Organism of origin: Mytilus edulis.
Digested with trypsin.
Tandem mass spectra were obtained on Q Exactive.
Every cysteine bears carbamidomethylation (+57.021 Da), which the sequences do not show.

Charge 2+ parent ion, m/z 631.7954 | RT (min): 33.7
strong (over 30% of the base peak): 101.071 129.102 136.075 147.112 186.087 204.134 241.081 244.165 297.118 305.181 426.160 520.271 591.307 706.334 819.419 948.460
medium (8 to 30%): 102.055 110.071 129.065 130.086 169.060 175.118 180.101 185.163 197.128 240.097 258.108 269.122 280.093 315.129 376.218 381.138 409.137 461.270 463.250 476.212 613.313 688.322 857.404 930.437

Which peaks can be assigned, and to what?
{"101.071": "immonium Q", "102.055": "a1", "129.065": "AG internal", "129.102": "y1-H2O", "130.086": "y1-NH3", "147.112": "y1", "169.060": "b2-H2O", "186.087": "GQ internal", "204.134": "y2", "240.097": "QE-H2O internal", "258.108": "QE internal", "297.118": "b3-H2O", "305.181": "y3", "315.129": "b3", "376.218": "y4", "426.160": "b4-H2O", "463.250": "y5", "520.271": "y6", "591.307": "y7", "688.322": "y8-H2O", "706.334": "y8", "819.419": "y9", "948.460": "y10"}

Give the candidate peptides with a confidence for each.
EGQELDAGSATGK
Match confidence: 99%
Alternatives: none in contention

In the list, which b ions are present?
b3.

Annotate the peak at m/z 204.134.
m/z 204.134 = y2; the last 2 residues (GK), charge 1+.